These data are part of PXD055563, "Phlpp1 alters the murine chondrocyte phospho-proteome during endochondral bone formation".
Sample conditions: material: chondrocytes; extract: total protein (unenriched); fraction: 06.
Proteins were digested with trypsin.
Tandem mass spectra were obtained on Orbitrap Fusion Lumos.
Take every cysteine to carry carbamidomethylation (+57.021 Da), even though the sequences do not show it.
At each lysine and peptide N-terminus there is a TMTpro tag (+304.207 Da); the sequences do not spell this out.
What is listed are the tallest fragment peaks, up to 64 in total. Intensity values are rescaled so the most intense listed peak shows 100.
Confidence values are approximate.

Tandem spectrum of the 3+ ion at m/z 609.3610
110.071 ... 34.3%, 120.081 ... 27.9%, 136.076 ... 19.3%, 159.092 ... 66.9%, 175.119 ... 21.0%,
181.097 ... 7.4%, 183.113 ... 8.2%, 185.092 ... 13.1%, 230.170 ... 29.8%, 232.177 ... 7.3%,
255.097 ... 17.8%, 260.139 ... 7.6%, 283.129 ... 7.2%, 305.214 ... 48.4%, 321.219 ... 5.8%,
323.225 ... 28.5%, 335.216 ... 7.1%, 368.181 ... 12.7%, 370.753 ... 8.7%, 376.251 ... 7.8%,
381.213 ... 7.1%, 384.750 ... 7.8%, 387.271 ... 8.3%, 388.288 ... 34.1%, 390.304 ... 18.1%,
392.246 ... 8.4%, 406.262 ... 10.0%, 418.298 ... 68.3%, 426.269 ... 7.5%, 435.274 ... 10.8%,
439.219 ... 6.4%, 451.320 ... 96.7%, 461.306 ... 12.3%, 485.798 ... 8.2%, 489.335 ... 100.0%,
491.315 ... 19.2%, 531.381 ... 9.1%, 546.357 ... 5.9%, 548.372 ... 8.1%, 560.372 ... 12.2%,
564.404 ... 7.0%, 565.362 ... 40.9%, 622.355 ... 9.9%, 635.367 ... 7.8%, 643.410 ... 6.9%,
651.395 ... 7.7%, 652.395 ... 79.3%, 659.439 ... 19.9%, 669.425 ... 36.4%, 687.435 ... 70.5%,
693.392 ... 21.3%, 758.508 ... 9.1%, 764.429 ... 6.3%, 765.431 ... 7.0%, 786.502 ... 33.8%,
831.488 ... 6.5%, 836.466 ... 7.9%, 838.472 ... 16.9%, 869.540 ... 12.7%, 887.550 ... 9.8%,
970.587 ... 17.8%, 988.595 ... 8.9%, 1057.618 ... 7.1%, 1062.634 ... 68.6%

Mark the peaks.
159.092 immonium W
305.214 intact tag
390.304 a1
418.298 b1
451.320 y1
489.335 b2
565.362 y2
635.367 y3-NH3
652.395 y3
659.439 a4
669.425 b4-H2O
687.435 b4
758.508 a5
786.502 b5
838.472 y4
869.540 b6-H2O
887.550 b6
970.587 b7-H2O
988.595 b7

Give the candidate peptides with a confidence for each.
IAPTVTTWSNK
ID confidence: 0.99

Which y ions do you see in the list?
y1, y2, y3 and y4.

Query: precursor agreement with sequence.
The m/z should be 609.3604 in theory, so the error is +0.9 ppm.